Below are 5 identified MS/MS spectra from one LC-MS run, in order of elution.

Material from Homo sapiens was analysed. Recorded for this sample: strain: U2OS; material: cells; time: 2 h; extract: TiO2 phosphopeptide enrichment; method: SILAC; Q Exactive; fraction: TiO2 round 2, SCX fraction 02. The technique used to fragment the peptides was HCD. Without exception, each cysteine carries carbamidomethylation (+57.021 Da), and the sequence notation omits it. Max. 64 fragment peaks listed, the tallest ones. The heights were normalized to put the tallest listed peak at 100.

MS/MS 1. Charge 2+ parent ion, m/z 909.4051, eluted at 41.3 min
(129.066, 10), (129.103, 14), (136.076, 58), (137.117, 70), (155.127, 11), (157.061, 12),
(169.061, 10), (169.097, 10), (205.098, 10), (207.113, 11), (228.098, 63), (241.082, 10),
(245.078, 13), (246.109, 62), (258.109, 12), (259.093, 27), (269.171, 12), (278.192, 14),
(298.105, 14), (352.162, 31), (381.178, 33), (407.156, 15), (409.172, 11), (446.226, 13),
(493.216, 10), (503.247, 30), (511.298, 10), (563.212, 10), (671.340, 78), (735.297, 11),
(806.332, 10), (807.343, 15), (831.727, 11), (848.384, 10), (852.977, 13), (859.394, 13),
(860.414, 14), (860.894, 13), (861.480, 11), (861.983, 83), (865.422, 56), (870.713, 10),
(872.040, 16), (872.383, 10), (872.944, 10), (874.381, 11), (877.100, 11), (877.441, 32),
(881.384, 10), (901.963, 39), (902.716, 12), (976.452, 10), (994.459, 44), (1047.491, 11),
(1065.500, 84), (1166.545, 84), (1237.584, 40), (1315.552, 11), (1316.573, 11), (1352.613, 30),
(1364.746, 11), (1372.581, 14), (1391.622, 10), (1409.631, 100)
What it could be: {"SSAYGDATAEGHPAGPGSVS": "99%"}
Calculated monoisotopic mass: 1816.7864 Da
Precursor mass error: +5.1 ppm
Protein match: E3 ubiquitin-protein ligase UBR4 (UBR4, Q5T4S7)
Residues: 2915-2934
Organism: Homo sapiens
Peak assignments:
(129.066, 10) int(AG), (129.103, 14) ?, (136.076, 58) Imm-Y, (137.117, 70) ?, (155.127, 11) ?, (157.061, 12) b(2)-H2O,
(169.061, 10) ?, (169.097, 10) int(PA), (205.098, 10) ?, (207.113, 11) ?, (228.098, 63) b(3)-H2O, (241.082, 10) ?,
(245.078, 13) ?, (246.109, 62) b(3), (258.109, 12) int(AEG), (259.093, 27) ?, (269.171, 12) ?, (278.192, 14) ?,
(298.105, 14) ?, (352.162, 31) ?, (381.178, 33) a(4), (407.156, 15) int(AYGD), (409.172, 11) b(4), (446.226, 13) y(5),
(493.216, 10) ?, (503.247, 30) y(6), (511.298, 10) ?, (563.212, 10) b(6)-H2O, (671.340, 78) y(8), (735.297, 11) b(8)-H2O,
(806.332, 10) b(9)-H2O, (807.343, 15) b(18)^2, (831.727, 11) ?, (848.384, 10) ?, (852.977, 13) ?, (859.394, 13) ?,
(860.414, 14) ?, (860.894, 13) ?, (861.480, 11) ?, (861.983, 83) ?, (865.422, 56) y(10), (870.713, 10) ?,
(872.040, 16) ?, (872.383, 10) ?, (872.944, 10) ?, (874.381, 11) ?, (877.100, 11) ?, (877.441, 32) ?,
(881.384, 10) ?, (901.963, 39) ?, (902.716, 12) ?, (976.452, 10) y(11)-H2O, (994.459, 44) y(11), (1047.491, 11) y(12)-H2O,
(1065.500, 84) y(12), (1166.545, 84) y(13), (1237.584, 40) y(14), (1315.552, 11) b(14), (1316.573, 11) ?, (1352.613, 30) y(15),
(1364.746, 11) ?, (1372.581, 14) b(15), (1391.622, 10) y(16)-H2O, (1409.631, 100) y(16)

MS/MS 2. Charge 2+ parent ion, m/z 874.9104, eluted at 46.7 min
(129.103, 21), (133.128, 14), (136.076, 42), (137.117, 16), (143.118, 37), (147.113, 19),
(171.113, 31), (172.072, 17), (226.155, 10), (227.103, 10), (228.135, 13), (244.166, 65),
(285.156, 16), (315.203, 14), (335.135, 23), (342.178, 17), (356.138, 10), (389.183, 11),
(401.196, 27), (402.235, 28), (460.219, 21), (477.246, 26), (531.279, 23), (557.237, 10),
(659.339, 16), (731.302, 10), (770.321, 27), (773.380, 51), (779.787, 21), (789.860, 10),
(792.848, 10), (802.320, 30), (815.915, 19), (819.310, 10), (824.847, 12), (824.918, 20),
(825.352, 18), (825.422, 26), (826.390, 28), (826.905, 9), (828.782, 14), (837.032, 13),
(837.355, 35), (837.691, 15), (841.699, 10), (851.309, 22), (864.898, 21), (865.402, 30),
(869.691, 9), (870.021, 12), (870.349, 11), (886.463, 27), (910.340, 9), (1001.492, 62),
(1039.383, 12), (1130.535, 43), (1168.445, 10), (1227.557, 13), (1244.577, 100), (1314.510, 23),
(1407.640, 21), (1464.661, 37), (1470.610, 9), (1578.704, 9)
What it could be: {"GINGYNEDINQESAPK": "99%"}
Calculated monoisotopic mass: 1747.8013 Da
Precursor mass error: +2.8 ppm
Protein match: DNA replication licensing factor MCM6 (MCM6, Q14566)
Residues: 695-710
Organism: Homo sapiens
Peak assignments:
(129.103, 21) y(1)-H2O, (133.128, 14) ?, (136.076, 42) Imm-Y, (137.117, 16) ?, (143.118, 37) a(2), (147.113, 19) y(1),
(171.113, 31) b(2), (172.072, 17) int(NG), (226.155, 10) y(2)-H2O, (227.103, 10) ?, (228.135, 13) int(IN), (244.166, 65) y(2),
(285.156, 16) b(3), (315.203, 14) y(3), (335.135, 23) int(NGY), (342.178, 17) b(4), (356.138, 10) ?, (389.183, 11) ?,
(401.196, 27) ?, (402.235, 28) y(4), (460.219, 21) ?, (477.246, 26) ?, (531.279, 23) y(5), (557.237, 10) ?,
(659.339, 16) y(6), (731.302, 10) b(7)-NH3, (770.321, 27) ?, (773.380, 51) y(7), (779.787, 21) ?, (789.860, 10) y(14)^2,
(792.848, 10) ?, (802.320, 30) ?, (815.915, 19) ?, (819.310, 10) ?, (824.847, 12) ?, (824.918, 20) ?,
(825.352, 18) ?, (825.422, 26) ?, (826.390, 28) ?, (826.905, 9) ?, (828.782, 14) ?, (837.032, 13) ?,
(837.355, 35) ?, (837.691, 15) ?, (841.699, 10) ?, (851.309, 22) ?, (864.898, 21) ?, (865.402, 30) ?,
(869.691, 9) ?, (870.021, 12) ?, (870.349, 11) ?, (886.463, 27) y(8), (910.340, 9) ?, (1001.492, 62) y(9),
(1039.383, 12) ?, (1130.535, 43) y(10), (1168.445, 10) ?, (1227.557, 13) y(11)-NH3, (1244.577, 100) y(11), (1314.510, 23) ?,
(1407.640, 21) y(12), (1464.661, 37) y(13), (1470.610, 9) ?, (1578.704, 9) y(14)

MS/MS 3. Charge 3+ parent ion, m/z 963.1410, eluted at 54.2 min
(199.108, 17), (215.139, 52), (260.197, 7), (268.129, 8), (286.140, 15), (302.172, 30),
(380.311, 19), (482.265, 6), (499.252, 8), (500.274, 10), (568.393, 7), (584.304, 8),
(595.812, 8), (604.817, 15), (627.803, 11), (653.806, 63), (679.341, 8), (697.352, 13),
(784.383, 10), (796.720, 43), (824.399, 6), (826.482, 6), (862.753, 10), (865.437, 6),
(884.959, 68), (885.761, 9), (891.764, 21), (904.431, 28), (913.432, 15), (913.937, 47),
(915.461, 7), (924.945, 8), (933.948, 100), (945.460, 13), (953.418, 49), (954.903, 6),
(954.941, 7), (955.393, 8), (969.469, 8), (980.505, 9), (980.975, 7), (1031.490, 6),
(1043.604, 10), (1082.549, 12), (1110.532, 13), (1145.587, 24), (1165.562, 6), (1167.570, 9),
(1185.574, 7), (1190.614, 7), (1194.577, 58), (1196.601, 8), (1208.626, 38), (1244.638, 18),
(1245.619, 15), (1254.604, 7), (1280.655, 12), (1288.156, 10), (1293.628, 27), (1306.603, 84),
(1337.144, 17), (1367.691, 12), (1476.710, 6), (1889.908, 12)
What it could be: {"TLSPTPASATAPTSQ(deam)GIPTSDEESTPKKS": "90%"}
Calculated monoisotopic mass: 2886.3982 Da
Precursor mass error: +1.0 ppm
Protein match: Inner centromere protein (INCENP, Q9NQS7)
Residues: 195-223
Organism: Homo sapiens
Peak assignments:
(199.108, 17) ?, (215.139, 52) b(2), (260.197, 7) ?, (268.129, 8) int(SPT-H2O), (286.140, 15) int(SPT), (302.172, 30) b(3),
(380.311, 19) ?, (482.265, 6) b(5)-H2O, (499.252, 8) int(PASATA), (500.274, 10) b(5), (568.393, 7) ?, (584.304, 8) ?,
(595.812, 8) ?, (604.817, 15) ?, (627.803, 11) ?, (653.806, 63) ?, (679.341, 8) ?, (697.352, 13) ?,
(784.383, 10) ?, (796.720, 43) ?, (824.399, 6) ?, (826.482, 6) ?, (862.753, 10) y(26)^3, (865.437, 6) ?,
(884.959, 68) ?, (885.761, 9) ?, (891.764, 21) y(27)^3, (904.431, 28) ?, (913.432, 15) ?, (913.937, 47) ?,
(915.461, 7) ?, (924.945, 8) ?, (933.948, 100) ?, (945.460, 13) y(18)^2, (953.418, 49) ?, (954.903, 6) ?,
(954.941, 7) ?, (955.393, 8) ?, (969.469, 8) ?, (980.505, 9) b(11)-H2O, (980.975, 7) y(19)^2, (1031.490, 6) y(20)^2,
(1043.604, 10) ?, (1082.549, 12) ?, (1110.532, 13) y(22)^2, (1145.587, 24) ?, (1165.562, 6) ?, (1167.570, 9) ?,
(1185.574, 7) y(24)-H2O^2, (1190.614, 7) ?, (1194.577, 58) y(24)^2, (1196.601, 8) ?, (1208.626, 38) ?, (1244.638, 18) ?,
(1245.619, 15) ?, (1254.604, 7) ?, (1280.655, 12) ?, (1288.156, 10) ?, (1293.628, 27) y(26)^2, (1306.603, 84) ?,
(1337.144, 17) y(27)^2, (1367.691, 12) ?, (1476.710, 6) ?, (1889.908, 12) y(18)

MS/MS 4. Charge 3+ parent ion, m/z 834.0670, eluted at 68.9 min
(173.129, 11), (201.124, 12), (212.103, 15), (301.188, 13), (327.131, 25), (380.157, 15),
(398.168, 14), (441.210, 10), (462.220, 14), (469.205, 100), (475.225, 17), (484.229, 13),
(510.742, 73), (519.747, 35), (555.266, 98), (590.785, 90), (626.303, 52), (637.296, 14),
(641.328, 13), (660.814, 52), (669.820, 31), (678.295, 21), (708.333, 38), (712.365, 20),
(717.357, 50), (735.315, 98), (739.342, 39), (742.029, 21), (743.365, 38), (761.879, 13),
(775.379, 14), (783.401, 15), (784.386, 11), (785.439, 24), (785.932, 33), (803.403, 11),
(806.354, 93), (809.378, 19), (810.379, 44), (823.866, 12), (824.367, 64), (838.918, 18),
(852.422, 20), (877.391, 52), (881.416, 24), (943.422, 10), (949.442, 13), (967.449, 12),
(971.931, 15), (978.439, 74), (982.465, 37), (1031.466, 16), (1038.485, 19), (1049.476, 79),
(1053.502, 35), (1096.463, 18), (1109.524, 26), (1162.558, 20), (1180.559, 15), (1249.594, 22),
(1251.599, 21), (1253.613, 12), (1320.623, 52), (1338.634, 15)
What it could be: {"PGGDAAPAATGTAAAASLATAAGSEDAEK": "99%"}
Calculated monoisotopic mass: 2499.1725 Da
Precursor mass error: +2.7 ppm
Protein match: Y-box-binding protein 3 (YBX3, P16989)
Residues: 56-84
Organism: Homo sapiens
Peak assignments:
(173.129, 11) int(SL-CO), (201.124, 12) int(SL), (212.103, 15) b(3), (301.188, 13) ?, (327.131, 25) b(4), (380.157, 15) b(5)-H2O,
(398.168, 14) b(5), (441.210, 10) a(6), (462.220, 14) y(4), (469.205, 100) b(6), (475.225, 17) ?, (484.229, 13) ?,
(510.742, 73) ?, (519.747, 35) ?, (555.266, 98) ?, (590.785, 90) ?, (626.303, 52) ?, (637.296, 14) b(8),
(641.328, 13) ?, (660.814, 52) y(14)^2, (669.820, 31) ?, (678.295, 21) y(6), (708.333, 38) b(9), (712.365, 20) ?,
(717.357, 50) ?, (735.315, 98) y(7), (739.342, 39) ?, (742.029, 21) ?, (743.365, 38) ?, (761.879, 13) ?,
(775.379, 14) ?, (783.401, 15) ?, (784.386, 11) ?, (785.439, 24) ?, (785.932, 33) ?, (803.403, 11) ?,
(806.354, 93) y(8), (809.378, 19) b(10), (810.379, 44) ?, (823.866, 12) ?, (824.367, 64) ?, (838.918, 18) ?,
(852.422, 20) ?, (877.391, 52) y(9), (881.416, 24) ?, (943.422, 10) ?, (949.442, 13) b(12)-H2O, (967.449, 12) b(12),
(971.931, 15) ?, (978.439, 74) y(10), (982.465, 37) ?, (1031.466, 16) y(11)-H2O, (1038.485, 19) b(13), (1049.476, 79) y(11),
(1053.502, 35) ?, (1096.463, 18) ?, (1109.524, 26) b(14), (1162.558, 20) y(12), (1180.559, 15) b(15), (1249.594, 22) y(13),
(1251.599, 21) b(16), (1253.613, 12) ?, (1320.623, 52) y(14), (1338.634, 15) b(17)

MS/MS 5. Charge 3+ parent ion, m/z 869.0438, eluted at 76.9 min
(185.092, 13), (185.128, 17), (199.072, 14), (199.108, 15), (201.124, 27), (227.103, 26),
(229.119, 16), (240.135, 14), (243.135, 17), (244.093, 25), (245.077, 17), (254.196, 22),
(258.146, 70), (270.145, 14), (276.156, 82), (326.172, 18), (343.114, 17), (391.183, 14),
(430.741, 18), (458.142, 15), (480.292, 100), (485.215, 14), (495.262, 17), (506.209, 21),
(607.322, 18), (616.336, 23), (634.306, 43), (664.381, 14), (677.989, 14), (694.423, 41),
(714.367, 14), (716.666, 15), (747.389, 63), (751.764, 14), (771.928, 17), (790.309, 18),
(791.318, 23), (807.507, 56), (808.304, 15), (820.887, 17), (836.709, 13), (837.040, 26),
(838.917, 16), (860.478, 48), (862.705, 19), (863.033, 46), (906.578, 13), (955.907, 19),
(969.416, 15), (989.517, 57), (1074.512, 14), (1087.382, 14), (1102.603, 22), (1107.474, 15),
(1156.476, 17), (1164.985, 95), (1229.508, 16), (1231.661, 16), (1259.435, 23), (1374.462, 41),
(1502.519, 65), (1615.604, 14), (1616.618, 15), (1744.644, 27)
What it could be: {"LDDDDNEDRGDDQLELIKDDEK": "90%"}
Calculated monoisotopic mass: 2604.1311 Da
Precursor mass error: -8.3 ppm
Protein match: Heterogeneous nuclear ribonucleoproteins C1/C2 (HNRNPC, P07910)
Residues: 267-288
Organism: Homo sapiens
Peak assignments:
(185.092, 13) ?, (185.128, 17) ?, (199.072, 14) ?, (199.108, 15) ?, (201.124, 27) a(2), (227.103, 26) ?,
(229.119, 16) b(2), (240.135, 14) ?, (243.135, 17) ?, (244.093, 25) ?, (245.077, 17) ?, (254.196, 22) ?,
(258.146, 70) y(2)-H2O, (270.145, 14) ?, (276.156, 82) y(2), (326.172, 18) ?, (343.114, 17) ?, (391.183, 14) y(3),
(430.741, 18) y(7)^2, (458.142, 15) ?, (480.292, 100) ?, (485.215, 14) ?, (495.262, 17) y(8)^2, (506.209, 21) y(4),
(607.322, 18) y(10)-NH3^2, (616.336, 23) ?, (634.306, 43) y(5), (664.381, 14) ?, (677.989, 14) ?, (694.423, 41) ?,
(714.367, 14) ?, (716.666, 15) ?, (747.389, 63) y(6), (751.764, 14) ?, (771.928, 17) ?, (790.309, 18) ?,
(791.318, 23) ?, (807.507, 56) ?, (808.304, 15) ?, (820.887, 17) ?, (836.709, 13) ?, (837.040, 26) ?,
(838.917, 16) ?, (860.478, 48) y(7), (862.705, 19) ?, (863.033, 46) ?, (906.578, 13) ?, (955.907, 19) ?,
(969.416, 15) ?, (989.517, 57) y(8), (1074.512, 14) ?, (1087.382, 14) ?, (1102.603, 22) y(9), (1107.474, 15) ?,
(1156.476, 17) ?, (1164.985, 95) ?, (1229.508, 16) ?, (1231.661, 16) ?, (1259.435, 23) ?, (1374.462, 41) ?,
(1502.519, 65) ?, (1615.604, 14) ?, (1616.618, 15) ?, (1744.644, 27) ?